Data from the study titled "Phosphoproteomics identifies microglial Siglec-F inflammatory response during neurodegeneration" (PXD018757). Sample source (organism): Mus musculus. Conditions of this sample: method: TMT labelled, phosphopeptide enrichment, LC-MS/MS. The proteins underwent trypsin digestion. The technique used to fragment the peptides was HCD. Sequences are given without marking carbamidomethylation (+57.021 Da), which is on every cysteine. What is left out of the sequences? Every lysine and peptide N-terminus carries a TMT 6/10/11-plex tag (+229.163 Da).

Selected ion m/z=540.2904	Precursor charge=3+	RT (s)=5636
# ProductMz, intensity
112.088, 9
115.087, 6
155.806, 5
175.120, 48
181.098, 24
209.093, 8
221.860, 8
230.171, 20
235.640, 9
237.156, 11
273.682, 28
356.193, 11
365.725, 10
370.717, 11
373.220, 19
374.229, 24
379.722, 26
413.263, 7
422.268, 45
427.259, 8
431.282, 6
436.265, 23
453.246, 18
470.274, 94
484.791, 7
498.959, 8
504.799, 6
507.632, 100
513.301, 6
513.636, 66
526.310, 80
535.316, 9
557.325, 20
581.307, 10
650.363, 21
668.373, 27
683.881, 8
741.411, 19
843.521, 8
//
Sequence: SRTPSLPT[Phospho]PPTR (prob. 85%) / SRTPS[Phospho]LPTPPTR (prob. 10%)
The peaks do not settle the modification site.
Mods: phosphorylation on T8 | Molecular formula: C64[13C]4H117N19[15N]O23P | Calculated monoisotopic mass: 1617.8443 Da | Mass error: +3.2 ppm | Intensity explained: 63% | Bonds covered: 7 of 11 | From protein: Microtubule-associated protein tau (Mapt, P10637) | Residues: 502-513 | Organism: Mus musculus | Neutral mass: 1617.849 Da | Order taken from the database: S1-R2, T3-S5, P10-T11
Annotated peaks (best match):
175.120	y1+
373.220	y3+
470.274	y4+
235.640	y4++
237.156	b2++
379.722	b5++
436.265	b6++
484.791	b7++
356.193	y3-NH3+
453.246	y4-NH3+
650.363	y6-H3PO4+
557.325	b3-NH3+
741.411	b5-NH3+
370.717	b5-H2O++
427.259	b6-H2O++
526.310	b8-H3PO4++
507.632	precursor-H3PO4+++
112.088	Imm-R-NH3
230.171	cleaved tag